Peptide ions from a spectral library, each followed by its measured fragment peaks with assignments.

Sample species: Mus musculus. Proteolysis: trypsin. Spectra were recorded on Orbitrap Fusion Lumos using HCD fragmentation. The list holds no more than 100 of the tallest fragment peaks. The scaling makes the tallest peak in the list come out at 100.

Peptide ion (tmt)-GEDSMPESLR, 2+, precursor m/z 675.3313
120.081	5	?
158.092	12	y1-NH3
173.128	9	?
173.149	6	?
175.119	61	y1
175.156	5	?
178.311	9	?
186.087	11	?
186.153	8	?
188.159	10	?
199.107	8	?
201.123	12	?
217.133	8	?
227.102	27	?
229.166	7	?
230.170	100	tag ion
245.128	8	?
248.180	34	?
255.145	6	?
259.196	5	a1
271.176	8	y2-NH3
283.140	42	?
287.135	6	?
287.191	10	b1
287.227	5	?
288.203	7	y2
296.124	15	int(PES-H2O)
297.118	7	?
299.170	5	?
301.207	5	?
314.134	16	int(PES)
314.146	4	?
315.259	7	?
317.202	4	?
319.176	9	?
330.233	9	?
331.217	8	?
343.254	10	?
344.213	8	?
358.208	14	y3-NH3
358.228	25	?
368.228	8	?
374.189	8	?
375.234	36	y3
376.275	21	?
388.239	11	a2
396.223	14	?
402.214	6	?
409.207	8	?
416.234	13	b2
417.245	21	?
429.302	9	?
430.208	15	?
433.297	9	?
444.302	6	?
457.297	15	?
459.277	6	?
511.250	11	?
515.297	13	?
520.328	5	?
528.276	14	?
531.260	66	b3
541.297	10	?
556.366	7	?
562.340	6	?
566.292	7	?
584.303	28	y5-NH3
600.281	8	b4-H2O
601.329	20	y5
615.329	6	?
618.292	64	b4
643.356	23	?
666.326	12	precursor-H2O 2+
721.338	43	a5
731.320	10	b5-H2O
732.369	8	y6
749.333	82	b5
749.443	7	?
801.389	5	y7-H2O
816.391	8	?
819.401	77	y7
861.519	5	?
934.428	13	y8
943.456	4	?
947.434	11	a7
975.425	26	b7
1034.464	7	a8
1044.448	16	b8-H2O
1062.458	16	b8
1120.490	14	?
1128.577	6	?
1131.585	5	?
1174.504	10	?
1174.602	5	?
1175.507	15	?
1177.511	9	?
1191.527	14	?
1191.635	9	?
1192.530	64	?
1194.641	9	?
Conf.: 0.99

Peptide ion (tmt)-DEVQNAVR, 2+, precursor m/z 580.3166
112.933	2	?
116.051	3	?
116.071	3	?
138.158	3	?
143.118	3	int(AV-CO)
147.113	3	?
156.077	3	?
158.092	16	y1-NH3
168.991	3	?
171.113	5	int(AV)
173.149	4	?
175.119	97	y1
176.159	3	?
178.306	16	?
178.312	5	?
186.087	5	int(NA)
188.159	6	?
189.654	3	?
197.128	4	?
199.108	4	?
201.123	4	?
215.139	9	?
226.082	9	?
227.102	5	?
228.134	3	int(VQ)
228.803	3	?
230.170	55	tag ion
240.134	4	?
243.109	8	int(QN)
243.133	5	?
244.092	4	?
248.181	20	?
252.098	5	?
257.161	16	y2-NH3
273.212	13	?
274.187	10	y2
285.155	7	int(NAV)
287.157	5	?
303.177	7	?
314.146	8	int(QNA)
328.198	5	y3-NH3
338.181	4	?
339.165	4	int(EVQ-H2O)
342.177	4	int(VQN)
345.197	40	b1
345.224	11	y3
351.166	7	?
351.187	15	?
357.177	4	int(EVQ)
368.192	7	?
376.276	11	?
387.556	3	?
396.188	5	?
399.694	7	?
408.208	16	?
413.214	8	int(VQNA)
422.312	4	?
442.240	18	y4-NH3
443.727	8	?
446.245	17	a2
459.267	6	y4
460.262	4	?
473.328	8	?
474.239	70	b2
481.777	4	?
513.266	5	?
545.314	14	a3
555.298	9	b3-H2O
570.298	5	y5-NH3
571.311	12	precursor-H2O 2+
571.805	16	precursor-NH3 2+
573.307	88	b3
587.326	8	y5
590.335	7	?
617.381	5	?
618.385	8	?
673.371	7	a4
686.393	38	y6
687.351	5	?
698.901	4	?
701.365	79	b4
770.385	5	?
787.417	13	a5
797.426	6	y7-H2O
815.410	60	b5
815.431	51	y7
841.425	5	?
858.450	18	a6
869.418	7	b6-NH3
886.445	80	b6
913.438	5	?
930.462	30	?
957.521	5	a7
984.473	10	?
985.468	11	?
985.515	10	b7
987.484	13	?
1001.498	27	?
1002.499	98	?
1005.507	100	?
Conf.: 0.99

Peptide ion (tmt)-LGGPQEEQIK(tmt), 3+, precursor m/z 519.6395
102.055	2	immonium E
175.119	2	?
178.309	1	?
195.076	1	?
197.128	4	?
213.087	2	?
226.118	5	int(PQ)
230.170	18	tag ion
231.097	2	int(EE-CO)
240.098	5	int(QE-H2O)
241.082	8	int(EE-H2O)
248.181	2	?
258.108	4	int(QE)
259.092	3	int(EE)
277.678	4	?
286.192	8	?
300.207	4	?
308.160	1	?
310.139	1	?
315.259	4	a1
331.254	1	?
338.134	3	?
341.708	3	?
343.254	7	b1
351.130	1	?
355.161	1	int(PQE)
359.249	2	y1-NH3
369.140	2	?
375.272	2	?
376.275	69	y1
386.260	1	?
400.275	12	b2
406.229	3	?
429.302	5	a3
456.294	3	?
457.297	100	b3
489.359	39	y2
554.349	4	b4
571.376	12	?
599.408	3	y3-H2O
600.391	13	y3-NH3
617.418	19	y3
651.374	1	?
654.413	14	a5
682.408	33	b5
709.405	1	?
711.423	3	?
728.450	4	y4-H2O
729.439	1	y4-NH3
746.460	9	y4
766.430	2	?
783.455	8	a6
794.424	3	b6-NH3
811.451	18	b6
839.482	1	?
857.492	2	y5-H2O
858.481	1	y5-NH3
875.503	4	y5
879.510	1	?
880.511	2	?
912.499	3	a7
940.493	8	b7
1040.560	1	a8
1068.551	3	b8
Conf.: 0.99

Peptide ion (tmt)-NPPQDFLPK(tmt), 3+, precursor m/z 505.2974
110.071	5	?
120.081	12	immonium F
136.076	3	?
158.092	2	?
159.092	2	?
173.128	1	?
175.119	8	?
178.306	4	?
183.113	3	?
185.092	1	?
198.626	2	?
201.123	3	?
213.087	2	?
221.136	1	?
226.118	1	?
230.170	31	tag ion
231.097	3	?
233.165	2	?
235.107	2	?
237.168	13	y2 2+
248.181	9	?
269.663	2	?
278.176	4	?
279.145	1	?
280.129	2	?
301.207	2	?
323.170	2	int(PPQ)
330.233	2	?
330.270	2	?
333.691	1	?
341.145	3	int(PQD)
342.631	1	?
343.255	1	?
344.213	23	b1
345.197	2	?
357.224	2	?
358.228	6	?
360.151	2	?
376.275	40	y1
377.178	11	?
377.238	1	?
382.692	3	?
386.258	2	?
391.205	2	?
391.734	3	?
400.740	2	?
421.171	2	?
428.306	2	?
430.249	5	?
438.198	9	int(PPQD)
441.265	7	b2
446.753	4	?
460.750	6	?
469.264	6	?
472.324	2	?
473.301	2	?
473.328	100	y2
477.301	3	?
487.270	2	?
487.307	10	?
489.359	1	?
501.287	17	?
510.783	1	?
513.336	2	?
524.246	15	?
524.780	12	?
529.319	2	?
530.321	3	?
551.805	2	?
557.271	3	?
572.360	3	?
583.319	1	?
585.265	2	int(PPQDF)
586.412	4	y3
599.352	1	?
600.317	2	?
600.355	36	?
600.392	1	?
608.824	6	?
637.330	2	?
666.376	4	b4
670.353	3	?
671.428	1	?
699.423	11	?
709.415	2	?
755.441	7	?
781.404	31	b5
782.461	10	?
783.435	14	?
800.470	6	?
802.462	2	?
851.495	1	?
852.498	2	?
885.486	1	?
892.498	2	?
900.477	2	a6
911.507	4	?
920.494	12	?
928.468	5	b6
929.511	5	?
Conf.: 0.99

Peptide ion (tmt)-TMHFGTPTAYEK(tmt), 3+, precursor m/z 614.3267
110.071	8	immonium H
120.081	13	immonium F
136.076	8	immonium Y
153.102	2	?
159.092	12	?
171.113	13	int(TP-CO)
173.149	2	?
175.119	3	?
175.156	3	?
178.309	5	?
181.097	14	int(TP-H2O)
188.159	2	?
199.108	10	int(TP)
205.097	4	int(FG)
207.113	3	?
210.123	3	?
226.118	2	?
229.166	2	?
230.170	44	tag ion
248.180	11	?
252.134	9	int(PTA-H2O)
258.144	3	?
270.145	8	int(PTA)
276.155	3	?
285.134	3	int(HF)
286.165	18	?
287.191	2	?
288.134	6	?
300.162	45	b3 2+
303.223	4	a1
313.129	2	?
313.243	2	?
331.218	20	b1
334.694	2	y3 2+
359.699	8	?
366.129	4	?
367.229	2	?
373.696	15	b4 2+
376.275	61	y1
387.187	4	?
402.207	34	b5 2+
405.195	2	?
405.213	3	?
425.757	6	?
426.258	6	?
429.727	6	?
430.717	11	?
434.263	11	a2
438.732	6	?
443.725	40	b6-H2O 2+
444.247	4	b2-H2O
451.922	3	?
452.730	10	b6 2+
462.258	82	b2
473.328	4	?
478.253	3	?
479.284	2	?
487.308	6	y2-H2O
504.265	2	?
505.318	52	y2
509.808	3	?
520.761	2	?
533.771	7	?
536.933	6	?
542.775	13	b8-H2O 2+
555.291	2	?
563.324	2	?
569.287	2	?
571.322	34	a3
582.313	3	?
582.343	8	?
599.317	100	b3
617.417	3	?
619.292	2	?
650.370	2	y3-H2O
668.381	62	y3
677.379	2	?
708.422	3	?
718.391	6	a4
738.414	2	?
739.418	55	y4
739.469	2	?
746.385	20	b4
782.357	3	?
803.405	23	b5
806.421	4	?
822.453	4	y5-H2O
832.431	2	?
840.465	40	y5
850.449	9	?
860.423	8	?
869.387	7	?
876.459	17	a6
886.442	14	b6-H2O
904.455	11	b6
919.506	4	y6-H2O
937.518	38	y6
1038.560	2	y7
1069.600	2	?
1095.584	3	y8
Conf.: 0.99

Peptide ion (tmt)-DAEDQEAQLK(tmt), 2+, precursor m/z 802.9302
100.039	4	?
100.182	4	?
101.858	5	?
105.180	5	?
107.260	5	?
107.389	4	?
108.562	5	?
110.214	5	?
110.332	4	?
111.592	5	?
115.297	4	?
117.448	5	?
120.798	5	?
121.211	5	?
121.468	5	?
125.547	5	?
132.898	8	?
144.269	7	?
144.477	6	?
149.649	8	?
149.658	13	?
149.667	24	?
149.676	33	?
149.686	23	?
149.695	10	?
149.885	6	?
151.425	7	?
159.010	7	?
170.137	8	?
171.673	7	?
178.309	33	?
179.972	9	?
188.160	8	?
191.055	8	?
201.684	7	?
215.139	11	?
219.526	7	?
230.170	100	tag ion
248.180	8	?
252.342	8	?
265.118	15	?
270.144	16	?
273.212	23	?
309.121	10	?
345.197	55	b1
373.136	11	int(EDQ)
376.275	41	y1
388.238	16	a2
416.234	19	b2
440.016	8	?
485.786	7	?
489.359	25	y2
498.255	8	?
516.267	12	?
517.282	17	a3
545.276	23	b3
617.416	11	y3
660.303	81	b4
677.328	10	?
688.455	19	y4
748.351	8	?
788.360	32	b5
816.152	9	?
817.497	15	y5
834.398	9	?
865.024	9	?
889.411	15	a6
917.403	47	b6
945.554	12	y6
988.438	37	b7
1069.043	8	?
1088.504	8	a8
1116.497	25	b8
1229.585	16	b9
1271.340	9	?
1447.719	18	?
1459.291	9	?
1466.106	10	?
1499.732	8	?
Conf.: 0.99